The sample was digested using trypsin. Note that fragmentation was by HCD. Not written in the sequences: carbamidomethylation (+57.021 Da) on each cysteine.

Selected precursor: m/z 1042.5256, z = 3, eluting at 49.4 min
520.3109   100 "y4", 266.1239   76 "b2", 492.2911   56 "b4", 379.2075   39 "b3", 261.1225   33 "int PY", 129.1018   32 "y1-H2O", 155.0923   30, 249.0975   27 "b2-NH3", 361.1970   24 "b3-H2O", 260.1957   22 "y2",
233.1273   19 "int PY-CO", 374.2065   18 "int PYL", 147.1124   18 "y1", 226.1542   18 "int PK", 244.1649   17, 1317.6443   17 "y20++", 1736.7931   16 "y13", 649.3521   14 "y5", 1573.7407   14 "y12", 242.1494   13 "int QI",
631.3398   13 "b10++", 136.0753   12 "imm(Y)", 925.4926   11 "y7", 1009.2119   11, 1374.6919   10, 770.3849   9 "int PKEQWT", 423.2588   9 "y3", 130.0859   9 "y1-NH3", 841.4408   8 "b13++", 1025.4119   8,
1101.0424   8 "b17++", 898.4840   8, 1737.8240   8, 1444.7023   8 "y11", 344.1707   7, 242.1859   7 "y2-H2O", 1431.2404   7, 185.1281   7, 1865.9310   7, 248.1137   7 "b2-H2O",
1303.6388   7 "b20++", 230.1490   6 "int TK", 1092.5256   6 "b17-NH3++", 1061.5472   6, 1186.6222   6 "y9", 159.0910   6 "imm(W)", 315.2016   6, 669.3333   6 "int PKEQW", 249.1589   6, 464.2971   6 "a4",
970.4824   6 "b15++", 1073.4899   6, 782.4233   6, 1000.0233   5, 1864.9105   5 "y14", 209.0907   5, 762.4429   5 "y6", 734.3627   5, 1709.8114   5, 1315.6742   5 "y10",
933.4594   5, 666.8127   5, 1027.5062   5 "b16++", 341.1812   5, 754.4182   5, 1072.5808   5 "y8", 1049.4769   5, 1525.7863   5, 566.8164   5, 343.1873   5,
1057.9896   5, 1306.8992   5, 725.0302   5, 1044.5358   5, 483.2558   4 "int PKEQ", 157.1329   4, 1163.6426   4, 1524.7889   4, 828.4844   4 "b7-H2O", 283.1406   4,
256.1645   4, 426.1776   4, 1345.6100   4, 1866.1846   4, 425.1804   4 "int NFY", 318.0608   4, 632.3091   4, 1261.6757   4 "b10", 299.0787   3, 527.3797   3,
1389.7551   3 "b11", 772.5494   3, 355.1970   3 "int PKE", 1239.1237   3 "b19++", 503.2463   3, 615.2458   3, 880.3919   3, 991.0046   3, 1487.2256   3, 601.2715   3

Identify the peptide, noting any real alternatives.
  HQILPKEQWTKYEEENFYLEPYLK [99%]

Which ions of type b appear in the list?
b2, b3, b4, b10, b11, b13, b15, b16, b17, b19 and b20.

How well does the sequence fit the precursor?
Against the calculated m/z of 1042.5255, the error is +0.1 ppm.

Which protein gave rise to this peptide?
Cytochrome b-c1 complex subunit 7 (UQCRB, P14927), residues 73 to 96.